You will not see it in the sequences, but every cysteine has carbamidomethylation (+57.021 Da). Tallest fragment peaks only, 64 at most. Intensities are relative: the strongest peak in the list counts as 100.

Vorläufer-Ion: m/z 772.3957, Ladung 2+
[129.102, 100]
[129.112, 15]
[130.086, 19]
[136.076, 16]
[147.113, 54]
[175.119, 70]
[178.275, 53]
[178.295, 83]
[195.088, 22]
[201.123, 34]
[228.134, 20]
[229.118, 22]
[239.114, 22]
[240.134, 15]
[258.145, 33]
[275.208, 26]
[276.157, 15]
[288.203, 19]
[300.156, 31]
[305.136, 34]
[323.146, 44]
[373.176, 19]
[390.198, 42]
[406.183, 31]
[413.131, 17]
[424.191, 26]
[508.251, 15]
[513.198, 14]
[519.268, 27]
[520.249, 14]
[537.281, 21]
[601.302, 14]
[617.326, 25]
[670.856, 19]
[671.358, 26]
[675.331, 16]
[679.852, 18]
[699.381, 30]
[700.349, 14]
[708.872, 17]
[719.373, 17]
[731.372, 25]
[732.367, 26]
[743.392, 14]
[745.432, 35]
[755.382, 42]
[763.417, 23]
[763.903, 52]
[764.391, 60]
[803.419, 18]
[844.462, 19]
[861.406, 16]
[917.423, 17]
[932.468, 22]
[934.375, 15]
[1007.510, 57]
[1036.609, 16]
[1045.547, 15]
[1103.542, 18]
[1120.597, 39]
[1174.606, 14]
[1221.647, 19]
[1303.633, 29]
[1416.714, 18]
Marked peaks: 147.113 y1, 276.157 y2, 390.198 y3, 617.326 y5, 731.372 y6, 844.462 y7, 1007.510 y8, 1120.597 y9, 1221.647 y10, 679.852 y11++, 323.146 b3, 424.191 b4, 537.281 b5, 700.349 b6, 129.102 y1-H2O, 130.086 y1-NH3, 258.145 y2-H2O, 373.176 y3-NH3, 670.856 y11-H2O++, 305.136 b3-H2O, 406.183 b4-H2O, 519.268 b5-H2O, 520.249 b5-NH3, 136.076 imm. Y, 671.358 y11-H2O++ 13C
Call: ANHTIYINNLNEK
Conf.: firm
PTMs: none; Chemical formula: C67H106N20O22; Calculated mass: 1542.7791 Da; Share of listed intensity explained: 43%; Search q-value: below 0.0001; Neutral mass: 1542.777 Da

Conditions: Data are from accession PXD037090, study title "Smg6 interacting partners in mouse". The biological material was derived from Mus musculus. Sample conditions: material: chromatoid body from testis; genotype: control (Smg6 floxed, Ngn3-Cre negative); extract: DDX4 immunoprecipitation (chromatoid body isolation). Protease used: trypsin. The measurements used LTQ Orbitrap Elite as the mass spectrometer and HCD for fragmentation.